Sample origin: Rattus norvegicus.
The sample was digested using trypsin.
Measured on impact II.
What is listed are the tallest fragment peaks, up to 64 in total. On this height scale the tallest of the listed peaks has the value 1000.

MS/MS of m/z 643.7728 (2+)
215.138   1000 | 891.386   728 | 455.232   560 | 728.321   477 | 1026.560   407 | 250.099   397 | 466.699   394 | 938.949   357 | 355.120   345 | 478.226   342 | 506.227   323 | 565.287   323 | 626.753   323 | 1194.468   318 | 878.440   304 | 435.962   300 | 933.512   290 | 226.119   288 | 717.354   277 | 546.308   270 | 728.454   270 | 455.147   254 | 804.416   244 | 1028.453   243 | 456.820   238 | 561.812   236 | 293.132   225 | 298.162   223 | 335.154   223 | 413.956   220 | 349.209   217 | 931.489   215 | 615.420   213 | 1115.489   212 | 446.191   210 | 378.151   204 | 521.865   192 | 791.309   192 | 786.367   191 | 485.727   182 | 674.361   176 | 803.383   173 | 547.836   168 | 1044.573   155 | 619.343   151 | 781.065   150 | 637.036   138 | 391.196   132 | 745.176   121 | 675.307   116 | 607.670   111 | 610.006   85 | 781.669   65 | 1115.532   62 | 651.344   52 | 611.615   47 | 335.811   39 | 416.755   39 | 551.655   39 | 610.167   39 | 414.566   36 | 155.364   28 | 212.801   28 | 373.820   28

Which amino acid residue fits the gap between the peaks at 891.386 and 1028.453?
Difference 137.067, in line with histidine (H) (residue mass 137.059).

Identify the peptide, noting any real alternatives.
NGSHYSYSESR (very high)

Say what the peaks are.
391.196,y3
478.226,y4
728.321,y6
891.386,y7
446.191,y7(2+)
1028.453,y8
1115.489,y9
378.151,b4-H2O
791.309,b7-H2O

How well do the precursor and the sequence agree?
Calculated m/z: 643.7734; error: -1.0 ppm.